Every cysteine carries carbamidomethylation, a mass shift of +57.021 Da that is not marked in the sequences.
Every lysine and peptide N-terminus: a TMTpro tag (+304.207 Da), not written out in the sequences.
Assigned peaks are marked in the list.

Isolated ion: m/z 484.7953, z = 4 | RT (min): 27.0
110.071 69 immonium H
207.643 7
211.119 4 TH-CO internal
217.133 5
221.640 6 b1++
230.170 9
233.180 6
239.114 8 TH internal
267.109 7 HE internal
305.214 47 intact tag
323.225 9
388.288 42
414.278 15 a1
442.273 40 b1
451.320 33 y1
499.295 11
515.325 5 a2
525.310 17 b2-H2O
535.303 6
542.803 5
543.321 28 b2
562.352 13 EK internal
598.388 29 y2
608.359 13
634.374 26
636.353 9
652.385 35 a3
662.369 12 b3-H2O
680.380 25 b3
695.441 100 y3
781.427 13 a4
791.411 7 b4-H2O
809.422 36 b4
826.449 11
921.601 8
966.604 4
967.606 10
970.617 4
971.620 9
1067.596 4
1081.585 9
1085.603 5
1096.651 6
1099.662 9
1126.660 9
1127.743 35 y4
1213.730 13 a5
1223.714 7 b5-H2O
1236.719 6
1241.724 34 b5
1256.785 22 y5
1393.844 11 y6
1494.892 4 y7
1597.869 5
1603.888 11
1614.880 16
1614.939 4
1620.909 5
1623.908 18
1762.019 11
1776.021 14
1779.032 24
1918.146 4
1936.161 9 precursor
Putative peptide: HTHEKPFK
Confidence: confident, 99%
Lower-ranked matches: n/a
Elemental formula: C71[13C]21H145N17[15N]6O21; Theoretical neutral mass: 1935.1512 Da; Matched intensity: 66%; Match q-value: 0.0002; Neutral mass: 1935.152 Da

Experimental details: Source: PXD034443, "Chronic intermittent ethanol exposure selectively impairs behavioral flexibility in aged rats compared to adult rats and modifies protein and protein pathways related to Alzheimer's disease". Organism: Rattus norvegicus. The sample: material: hippocampus; time: aged (70 weeks old at start); tmt mix: ethanol gavage and water gavage rats; fraction: 11. Enzymatic digestion was performed using trypsin. Acquired on Q Exactive HF.